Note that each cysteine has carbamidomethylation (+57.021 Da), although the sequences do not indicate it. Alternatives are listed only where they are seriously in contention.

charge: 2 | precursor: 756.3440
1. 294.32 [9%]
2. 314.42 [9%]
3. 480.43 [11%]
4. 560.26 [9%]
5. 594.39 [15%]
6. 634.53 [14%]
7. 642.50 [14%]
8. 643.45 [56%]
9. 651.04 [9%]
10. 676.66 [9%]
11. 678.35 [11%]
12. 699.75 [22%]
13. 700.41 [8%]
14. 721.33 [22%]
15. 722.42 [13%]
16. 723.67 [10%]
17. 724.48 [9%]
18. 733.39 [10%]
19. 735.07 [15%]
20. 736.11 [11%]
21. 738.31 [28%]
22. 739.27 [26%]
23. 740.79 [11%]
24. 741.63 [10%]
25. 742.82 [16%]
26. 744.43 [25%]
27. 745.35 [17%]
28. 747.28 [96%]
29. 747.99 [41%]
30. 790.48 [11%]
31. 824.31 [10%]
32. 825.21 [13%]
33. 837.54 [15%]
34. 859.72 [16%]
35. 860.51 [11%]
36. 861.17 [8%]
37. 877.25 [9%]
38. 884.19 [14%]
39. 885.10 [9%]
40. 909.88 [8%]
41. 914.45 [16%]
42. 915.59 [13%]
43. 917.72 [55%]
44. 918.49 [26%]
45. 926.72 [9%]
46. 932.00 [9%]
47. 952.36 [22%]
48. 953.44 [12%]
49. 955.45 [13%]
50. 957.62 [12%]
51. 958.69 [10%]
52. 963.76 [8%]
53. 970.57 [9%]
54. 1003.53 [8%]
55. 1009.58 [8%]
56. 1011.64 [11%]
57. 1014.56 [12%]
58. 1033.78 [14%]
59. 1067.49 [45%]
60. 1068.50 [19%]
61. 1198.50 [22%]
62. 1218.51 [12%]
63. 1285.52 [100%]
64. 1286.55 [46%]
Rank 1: ILSMDDDQNWFK
Reliability: 99%
Other candidates: none
Theoretical neutral mass: 1510.6762 Da | Share of listed intensity explained: 43% | Bond coverage: 9 of 11 | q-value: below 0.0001 | Measured neutral mass: 1510.673 Da | Order not shown by the fragments: F11-K12
Identified fragments:
1. 294.32 [9%] [y2]
2. 314.42 [9%] [b3]
3. 480.43 [11%] [y3]
4. 560.26 [9%] [b5]
5. 594.39 [15%] [y4]
6. 634.53 [14%] [?]
7. 642.50 [14%] [?]
8. 643.45 [56%] [y10^2]
9. 651.04 [9%] [?]
10. 676.66 [9%] [?]
11. 678.35 [11%] [?]
12. 699.75 [22%] [?]
13. 700.41 [8%] [?]
14. 721.33 [22%] [?]
15. 722.42 [13%] [?]
16. 723.67 [10%] [?]
17. 724.48 [9%] [?]
18. 733.39 [10%] [?]
19. 735.07 [15%] [?]
20. 736.11 [11%] [?]
21. 738.31 [28%] [?]
22. 739.27 [26%] [?]
23. 740.79 [11%] [?]
24. 741.63 [10%] [?]
25. 742.82 [16%] [?]
26. 744.43 [25%] [?]
27. 745.35 [17%] [?]
28. 747.28 [96%] [precursor-H2O^2]
29. 747.99 [41%] [?]
30. 790.48 [11%] [b7]
31. 824.31 [10%] [?]
32. 825.21 [13%] [?]
33. 837.54 [15%] [y6]
34. 859.72 [16%] [?]
35. 860.51 [11%] [?]
36. 861.17 [8%] [?]
37. 877.25 [9%] [?]
38. 884.19 [14%] [?]
39. 885.10 [9%] [?]
40. 909.88 [8%] [?]
41. 914.45 [16%] [?]
42. 915.59 [13%] [?]
43. 917.72 [55%] [?]
44. 918.49 [26%] [?]
45. 926.72 [9%] [?]
46. 932.00 [9%] [?]
47. 952.36 [22%] [y7]
48. 953.44 [12%] [y7 iso1]
49. 955.45 [13%] [?]
50. 957.62 [12%] [?]
51. 958.69 [10%] [?]
52. 963.76 [8%] [?]
53. 970.57 [9%] [?]
54. 1003.53 [8%] [?]
55. 1009.58 [8%] [?]
56. 1011.64 [11%] [?]
57. 1014.56 [12%] [?]
58. 1033.78 [14%] [?]
59. 1067.49 [45%] [y8]
60. 1068.50 [19%] [y8 iso1]
61. 1198.50 [22%] [y9]
62. 1218.51 [12%] [b10]
63. 1285.52 [100%] [y10]
64. 1286.55 [46%] [y10 iso1]

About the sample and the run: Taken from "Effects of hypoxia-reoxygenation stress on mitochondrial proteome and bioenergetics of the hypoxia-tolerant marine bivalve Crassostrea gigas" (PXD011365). The sample originates from Magallana gigas. Sample conditions: material: gill mitochondria; extract: phosphoprotein-enriched mitochondrial proteins. The digestion used trypsin. Fragment masses are of low resolution, good to about 0.5 m/z.